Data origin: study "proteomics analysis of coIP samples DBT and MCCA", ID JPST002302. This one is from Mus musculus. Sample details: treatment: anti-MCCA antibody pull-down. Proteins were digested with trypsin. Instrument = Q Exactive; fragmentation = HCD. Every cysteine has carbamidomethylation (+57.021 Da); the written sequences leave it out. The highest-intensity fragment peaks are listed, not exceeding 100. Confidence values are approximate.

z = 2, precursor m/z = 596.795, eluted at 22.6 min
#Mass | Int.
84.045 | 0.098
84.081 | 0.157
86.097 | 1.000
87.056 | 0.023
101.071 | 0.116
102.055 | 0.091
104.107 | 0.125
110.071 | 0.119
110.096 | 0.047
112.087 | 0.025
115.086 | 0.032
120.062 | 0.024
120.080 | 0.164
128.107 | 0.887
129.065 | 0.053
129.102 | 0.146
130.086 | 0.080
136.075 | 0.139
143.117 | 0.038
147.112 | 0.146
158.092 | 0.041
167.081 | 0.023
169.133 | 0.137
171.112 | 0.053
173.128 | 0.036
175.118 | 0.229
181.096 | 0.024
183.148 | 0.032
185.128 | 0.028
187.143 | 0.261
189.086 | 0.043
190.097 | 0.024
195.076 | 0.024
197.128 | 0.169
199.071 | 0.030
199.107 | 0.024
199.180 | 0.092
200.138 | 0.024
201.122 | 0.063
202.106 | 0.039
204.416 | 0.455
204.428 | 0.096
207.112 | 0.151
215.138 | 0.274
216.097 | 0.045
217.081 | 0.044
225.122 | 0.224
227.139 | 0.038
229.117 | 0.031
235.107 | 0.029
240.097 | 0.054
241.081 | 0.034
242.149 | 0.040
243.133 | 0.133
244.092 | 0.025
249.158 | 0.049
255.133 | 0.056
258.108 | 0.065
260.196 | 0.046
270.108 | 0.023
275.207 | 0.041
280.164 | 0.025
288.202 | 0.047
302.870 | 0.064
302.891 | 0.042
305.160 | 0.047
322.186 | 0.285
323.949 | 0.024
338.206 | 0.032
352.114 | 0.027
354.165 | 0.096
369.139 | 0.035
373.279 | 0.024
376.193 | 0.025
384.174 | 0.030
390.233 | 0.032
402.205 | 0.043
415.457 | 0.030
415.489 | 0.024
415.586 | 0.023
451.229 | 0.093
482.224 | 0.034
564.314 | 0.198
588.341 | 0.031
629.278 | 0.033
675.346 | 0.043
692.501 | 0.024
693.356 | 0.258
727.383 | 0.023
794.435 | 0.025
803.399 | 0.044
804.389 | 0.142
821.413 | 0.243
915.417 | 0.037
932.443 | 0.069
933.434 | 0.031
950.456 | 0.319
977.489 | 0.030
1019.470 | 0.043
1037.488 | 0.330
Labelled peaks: y(1) (175.118); y(2) (322.186); y(3) (451.229); y(4) (564.314); y(5) (693.356); y(6) (821.413); y(7) (950.456); y(8) (1037.488); b(2) (243.133); b(5) (629.278); y(1)-NH3 (158.092); y(2)-NH3 (305.160); y(5)-H2O (675.346); y(6)-H2O (803.399); y(6)-NH3 (804.389); y(6)-H2O^2 (402.205); y(7)-H2O (932.443); y(7)-NH3 (933.434); y(8)-H2O (1019.470); b(2)-H2O (225.122); b(3)-H2O (354.165); b(4)-H2O (482.224); a(1) (128.107); a(2) (215.138); int. SE-CO (189.086); int. SE-H2O (199.071); int. SE (217.081); int. EQ-H2O (240.097); int. EQ (258.108); imm. E-H2O (84.045); imm. L/I (86.097); imm. Q (101.071); imm. E (102.055); imm. R-NH3 (112.087); imm. F (120.080)
Proposed peptides:
1. [Acetyl]-LSEQELEFR (favoured)
Precursor neutral mass: 1191.575 Da